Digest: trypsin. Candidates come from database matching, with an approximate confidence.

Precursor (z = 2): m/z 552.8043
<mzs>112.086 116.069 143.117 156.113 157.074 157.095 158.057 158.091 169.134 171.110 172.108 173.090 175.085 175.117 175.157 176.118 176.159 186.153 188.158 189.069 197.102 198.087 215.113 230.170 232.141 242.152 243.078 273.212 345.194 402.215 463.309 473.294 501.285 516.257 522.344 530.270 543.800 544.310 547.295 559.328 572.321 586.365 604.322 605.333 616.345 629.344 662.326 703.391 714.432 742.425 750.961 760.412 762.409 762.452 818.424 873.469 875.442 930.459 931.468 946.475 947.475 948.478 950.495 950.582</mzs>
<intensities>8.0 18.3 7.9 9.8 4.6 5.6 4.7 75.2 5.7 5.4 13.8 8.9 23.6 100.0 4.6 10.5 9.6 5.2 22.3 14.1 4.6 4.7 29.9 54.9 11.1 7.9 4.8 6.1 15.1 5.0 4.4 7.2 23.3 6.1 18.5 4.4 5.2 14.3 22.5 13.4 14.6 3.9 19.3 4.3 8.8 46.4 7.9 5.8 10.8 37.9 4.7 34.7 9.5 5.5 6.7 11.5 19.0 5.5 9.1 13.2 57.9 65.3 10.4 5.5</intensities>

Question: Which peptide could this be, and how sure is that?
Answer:
  (tmt)-DGVAGLMGR, 99%

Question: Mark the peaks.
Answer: 112.086: R-NH3 immonium; 157.095: internal GV; 158.091: y1-NH3; 175.117: y1; 189.069: internal MG; 215.113: y2-NH3; 230.170: whole tag; 232.141: y2; 242.152: internal AGL; 345.194: b1; 402.215: b2; 473.294: a3; 501.285: b3; 516.257: y5-NH3; 543.800: precursor-H2O^2+; 572.321: b4; 604.322: y6; 629.344: b5; 703.391: y7; 714.432: a6; 742.425: b6; 760.412: y8; 873.469: b7

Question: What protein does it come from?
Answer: Mitochondrial carrier protein (HaLaN_15380, A0A699ZI74, Haematococcus lacustris), residues 252 to 260; number of other genes with the same peptide: 2.